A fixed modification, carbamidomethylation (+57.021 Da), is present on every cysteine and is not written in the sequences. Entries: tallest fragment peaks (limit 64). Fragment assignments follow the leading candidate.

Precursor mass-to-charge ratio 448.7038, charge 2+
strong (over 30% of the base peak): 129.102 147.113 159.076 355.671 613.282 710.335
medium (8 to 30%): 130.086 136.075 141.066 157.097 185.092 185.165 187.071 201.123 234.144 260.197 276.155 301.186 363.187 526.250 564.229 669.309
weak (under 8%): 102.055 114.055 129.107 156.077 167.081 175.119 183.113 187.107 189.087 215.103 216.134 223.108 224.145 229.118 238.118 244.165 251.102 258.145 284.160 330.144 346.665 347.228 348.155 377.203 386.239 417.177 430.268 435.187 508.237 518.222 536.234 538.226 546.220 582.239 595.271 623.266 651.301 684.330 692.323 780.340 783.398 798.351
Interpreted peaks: 147.113 y1+; 276.155 y2+; 363.187 y3+; 526.250 y4+; 613.282 y5+; 710.335 y6+; 355.671 y6++; 187.071 b2+; 129.102 y1-H2O+; 130.086 y1-NH3+; 258.145 y2-H2O+; 508.237 y4-H2O+; 595.271 y5-H2O+; 692.323 y6-H2O+; 346.665 y6-H2O++; 159.076 a2+; 157.097 internal PS-CO; 167.081 internal PS-H2O; 185.092 internal PS; 223.108 internal SY-CO; 251.102 internal SY; 330.144 internal PSY-H2O; 348.155 internal PSY; 435.187 internal PSYS; 564.229 internal PSYSE; 102.055 immonium E; 136.075 immonium Y
Assignment: DAPSYSEK (0.99)
PTMs: none | Chemical formula: C38H57N9O16 | Theoretical neutral mass: 895.3923 Da | Mass error: +0.8 ppm | Observed mass: 895.393 Da

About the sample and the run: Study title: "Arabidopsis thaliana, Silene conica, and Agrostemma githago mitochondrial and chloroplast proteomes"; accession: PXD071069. Digestion was done with trypsin. The spectra come from Q Exactive HF, and fragmentation was by HCD.